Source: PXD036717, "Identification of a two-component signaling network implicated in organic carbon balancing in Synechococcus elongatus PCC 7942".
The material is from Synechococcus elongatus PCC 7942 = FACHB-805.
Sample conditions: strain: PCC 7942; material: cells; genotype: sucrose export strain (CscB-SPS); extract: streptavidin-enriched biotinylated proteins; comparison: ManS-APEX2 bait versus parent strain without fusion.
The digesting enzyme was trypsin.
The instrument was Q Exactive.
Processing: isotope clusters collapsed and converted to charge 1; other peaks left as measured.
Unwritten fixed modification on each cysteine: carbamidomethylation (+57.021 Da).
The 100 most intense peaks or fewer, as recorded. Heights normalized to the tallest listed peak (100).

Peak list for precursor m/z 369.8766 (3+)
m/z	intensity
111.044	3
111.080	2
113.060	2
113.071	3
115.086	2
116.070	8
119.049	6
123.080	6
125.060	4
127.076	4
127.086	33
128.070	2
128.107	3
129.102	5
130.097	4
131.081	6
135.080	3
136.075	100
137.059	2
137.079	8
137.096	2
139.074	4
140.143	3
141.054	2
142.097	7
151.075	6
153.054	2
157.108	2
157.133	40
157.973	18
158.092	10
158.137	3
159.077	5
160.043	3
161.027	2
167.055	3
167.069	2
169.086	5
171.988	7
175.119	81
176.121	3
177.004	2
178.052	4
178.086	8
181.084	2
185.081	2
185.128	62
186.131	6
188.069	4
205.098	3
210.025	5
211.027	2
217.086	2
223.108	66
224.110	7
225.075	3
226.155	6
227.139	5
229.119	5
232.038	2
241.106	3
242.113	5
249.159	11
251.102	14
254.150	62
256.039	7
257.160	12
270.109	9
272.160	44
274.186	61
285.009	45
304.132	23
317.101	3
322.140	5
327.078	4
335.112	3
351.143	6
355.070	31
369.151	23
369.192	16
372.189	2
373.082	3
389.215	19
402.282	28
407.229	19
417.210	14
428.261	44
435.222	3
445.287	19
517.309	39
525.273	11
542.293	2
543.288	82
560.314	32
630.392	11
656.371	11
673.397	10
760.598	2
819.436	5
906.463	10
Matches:
1. LASYLDK(+43.01)VR (highly likely, 90%)
Chemical formula: C49H82N14O15
Monoisotopic mass: 1106.6084 Da
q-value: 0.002
Neutral mass: 1106.608 Da
Order taken from the database: L1-A2
Fragment ions: y_1 +R = 175.119, y_2 +V = 274.186, y_3 +K(+43.01) = 445.287, y_4 +D = 560.314, y_5 +L = 673.397, b_2 +LA = 185.128, b_3 +S = 272.160, b_4 +Y = 435.222, y_1-18 = 157.108, y_1-17 = 158.092, y_2-17 = 257.160, y_3-17 = 428.261, y_4-17 = 543.288, y_5-17 = 656.371, y_6-17 = 819.436, y_7-17 = 906.463, b_3-18 = 254.150, b_4-18 = 417.210, a_2 = 157.133, a_4 = 407.229, internal AS-28 = 131.081, internal AS = 159.077, internal SY-28 = 223.108, internal LD = 229.119, internal SY = 251.102, internal ASY = 322.140, immonium Y = 136.075, immonium Y 13C = 137.079, a_2 13C = 158.137, y_1 13C = 176.121, b_2 13C = 186.131, internal SY-28 13C = 224.110